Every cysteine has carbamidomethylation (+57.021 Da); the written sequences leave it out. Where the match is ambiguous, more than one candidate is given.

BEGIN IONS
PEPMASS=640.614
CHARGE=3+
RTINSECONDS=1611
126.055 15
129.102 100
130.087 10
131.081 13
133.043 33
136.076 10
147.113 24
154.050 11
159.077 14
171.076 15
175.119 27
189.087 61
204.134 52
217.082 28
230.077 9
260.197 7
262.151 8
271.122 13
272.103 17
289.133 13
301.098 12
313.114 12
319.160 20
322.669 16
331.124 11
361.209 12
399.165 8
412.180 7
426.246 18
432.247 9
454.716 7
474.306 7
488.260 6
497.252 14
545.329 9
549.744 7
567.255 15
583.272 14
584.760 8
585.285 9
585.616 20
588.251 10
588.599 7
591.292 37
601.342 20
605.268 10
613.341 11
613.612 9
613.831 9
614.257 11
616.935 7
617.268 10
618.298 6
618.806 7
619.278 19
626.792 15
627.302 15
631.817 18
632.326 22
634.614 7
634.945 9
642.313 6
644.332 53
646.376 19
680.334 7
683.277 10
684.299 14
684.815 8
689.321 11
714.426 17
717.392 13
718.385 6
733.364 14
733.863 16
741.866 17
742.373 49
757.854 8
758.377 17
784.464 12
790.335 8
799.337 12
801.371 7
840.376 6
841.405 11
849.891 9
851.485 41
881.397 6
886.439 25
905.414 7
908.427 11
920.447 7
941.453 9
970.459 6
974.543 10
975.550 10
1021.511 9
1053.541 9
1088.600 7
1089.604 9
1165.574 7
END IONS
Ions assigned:
| m/z | ion |
|---|---|
| 131.081 | a2 |
| 133.043 | imm C(cam) |
| 159.077 | b2 |
| 175.119 | y1 |
| 272.103 | b5^2 |
| 301.098 | b3-H2O |
| 322.669 | y4^2 |
| 616.935 | y14^3 |
| 617.268 | y14^3 iso1 |
| 619.278 | precursor-CH4SO^3 |
| 627.302 | y4-NH3 |
| 634.614 | precursor-H2O^3 |
| 634.945 | precursor-NH3^3 |
| 644.332 | y4 |
| 689.321 | y10^2 |
| 757.854 | y11^2 |
| 758.377 | y5 |
| 801.371 | y12^2 |
| 881.397 | y13^2 |
| 905.414 | y6 |
| 970.459 | y7-CH4SO |
Peptide matches:
  ASCSHTNKEM(ox)NPWWR (0.99)
Calculated monoisotopic mass: 1918.8203 Da
Matched intensity: 21%
Bond coverage: 9 of 14
Protein: Fucose binding lectin (B5AXH0)
Protein's organism: Dicentrarchus labrax
Order not shown by the fragments: T6-E9, P12-W14

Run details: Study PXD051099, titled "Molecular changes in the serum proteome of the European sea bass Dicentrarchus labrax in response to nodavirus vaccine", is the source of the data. The sample was obtained from Dicentrarchus labrax. The study characterises the serum proteome of European sea bass by shotgun proteomics and compares serum from fish vaccinated against red-spotted grouper nervous necrosis nodavirus (RGNNV) with serum from unvaccinated fish. Experimental condition: material: blood serum. Peptides were generated by digestion with trypsin. Mass spectrometer used: Orbitrap Exploris 480.